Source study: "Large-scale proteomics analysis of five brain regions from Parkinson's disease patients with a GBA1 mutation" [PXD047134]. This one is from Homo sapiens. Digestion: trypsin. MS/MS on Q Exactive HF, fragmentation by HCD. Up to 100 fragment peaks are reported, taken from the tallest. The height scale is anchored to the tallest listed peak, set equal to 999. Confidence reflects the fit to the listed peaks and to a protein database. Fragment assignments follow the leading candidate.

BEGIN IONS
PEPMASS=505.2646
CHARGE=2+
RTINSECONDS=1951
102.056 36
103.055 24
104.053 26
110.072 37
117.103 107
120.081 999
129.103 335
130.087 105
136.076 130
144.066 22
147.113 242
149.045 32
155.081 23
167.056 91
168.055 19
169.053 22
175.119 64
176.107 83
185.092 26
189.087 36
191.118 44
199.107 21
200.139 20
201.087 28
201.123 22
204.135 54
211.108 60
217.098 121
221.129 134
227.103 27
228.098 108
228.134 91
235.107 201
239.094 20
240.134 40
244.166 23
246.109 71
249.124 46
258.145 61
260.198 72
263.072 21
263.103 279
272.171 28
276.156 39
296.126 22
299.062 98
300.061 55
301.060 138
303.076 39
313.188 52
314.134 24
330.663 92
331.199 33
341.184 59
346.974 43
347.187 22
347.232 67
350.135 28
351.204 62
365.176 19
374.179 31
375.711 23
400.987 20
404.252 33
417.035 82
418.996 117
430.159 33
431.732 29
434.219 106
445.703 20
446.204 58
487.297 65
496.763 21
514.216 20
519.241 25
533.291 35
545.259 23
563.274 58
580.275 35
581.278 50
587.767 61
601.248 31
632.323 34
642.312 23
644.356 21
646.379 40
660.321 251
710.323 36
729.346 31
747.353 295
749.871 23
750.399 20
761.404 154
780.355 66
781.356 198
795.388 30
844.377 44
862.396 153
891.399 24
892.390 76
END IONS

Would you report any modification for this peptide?
None.

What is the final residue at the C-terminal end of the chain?
K (lysine).

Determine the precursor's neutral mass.
The calculation (m/z − 1.00728) × 2 returns 1008.515 Da.

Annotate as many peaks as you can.
120.08 Imm-F, 129.10 y1-H2O, 147.11 y1, 761.40 y6, 221.13 a2, 130.09 y1-NH3, 258.15 y2-H2O, 249.12 b2, 646.38 y5, 276.16 y2, 102.06 Imm-E, 533.29 y4, 404.25 y3, 431.73 y7 2+

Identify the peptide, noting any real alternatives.
FTDLEKEK (almost certain)

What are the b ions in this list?
b2.

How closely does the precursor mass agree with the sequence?
The calculated value is m/z 505.2637, and the resulting error is +1.9 ppm.

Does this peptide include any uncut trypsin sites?
Yes; the enzyme missed 1, after K6.